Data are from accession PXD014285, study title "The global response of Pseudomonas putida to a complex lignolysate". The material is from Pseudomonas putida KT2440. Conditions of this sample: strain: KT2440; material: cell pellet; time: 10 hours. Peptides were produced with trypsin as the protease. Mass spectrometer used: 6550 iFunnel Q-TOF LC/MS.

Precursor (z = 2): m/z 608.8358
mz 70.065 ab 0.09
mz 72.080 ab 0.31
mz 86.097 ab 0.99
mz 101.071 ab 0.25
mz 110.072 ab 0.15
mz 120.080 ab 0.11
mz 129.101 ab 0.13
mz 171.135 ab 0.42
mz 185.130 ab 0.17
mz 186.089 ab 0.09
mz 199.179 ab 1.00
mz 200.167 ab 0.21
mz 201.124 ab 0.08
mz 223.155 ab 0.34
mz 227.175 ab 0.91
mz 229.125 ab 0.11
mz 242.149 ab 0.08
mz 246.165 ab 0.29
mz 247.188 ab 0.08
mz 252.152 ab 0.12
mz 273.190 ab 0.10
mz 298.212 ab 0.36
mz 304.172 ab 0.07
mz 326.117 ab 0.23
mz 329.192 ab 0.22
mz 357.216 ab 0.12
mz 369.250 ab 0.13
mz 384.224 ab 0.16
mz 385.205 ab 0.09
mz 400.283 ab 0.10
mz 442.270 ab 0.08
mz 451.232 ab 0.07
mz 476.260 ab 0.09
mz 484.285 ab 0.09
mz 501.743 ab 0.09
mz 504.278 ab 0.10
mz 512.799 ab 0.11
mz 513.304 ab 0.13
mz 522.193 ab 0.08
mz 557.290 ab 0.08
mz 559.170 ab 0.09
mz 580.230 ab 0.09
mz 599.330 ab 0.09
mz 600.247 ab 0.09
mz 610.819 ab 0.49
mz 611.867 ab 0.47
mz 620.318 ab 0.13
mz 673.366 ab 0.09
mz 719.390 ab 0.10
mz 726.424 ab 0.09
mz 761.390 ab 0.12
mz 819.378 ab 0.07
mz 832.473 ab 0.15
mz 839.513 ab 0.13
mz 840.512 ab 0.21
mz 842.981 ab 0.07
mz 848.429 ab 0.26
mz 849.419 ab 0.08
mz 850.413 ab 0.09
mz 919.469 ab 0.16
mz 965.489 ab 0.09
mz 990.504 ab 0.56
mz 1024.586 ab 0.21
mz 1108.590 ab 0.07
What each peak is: y4 at 476.260; y7 at 761.390; y8 at 848.429; y9 at 919.469; y10 at 990.504; b2 at 227.175; b3 at 298.212; b4 at 369.250; y9-H2O^2 at 451.232; a2 at 199.179; immonium V at 72.080; immonium L/I at 86.097
Best candidate: LIAASDAVMVAR
How sure: 0.90
Chemical formula: C52H93N15O16S; Precursor error: -6.2 ppm; Matched intensity: 40%; Cleavages seen: 5 of 11; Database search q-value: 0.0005; Protein match: Pyruvate kinase (pykA, Q88N54); Position in protein: 237-248; Organism: Pseudomonas putida; Precursor neutral mass: 1215.657 Da; Order taken from the database: D6-V8, M9-R12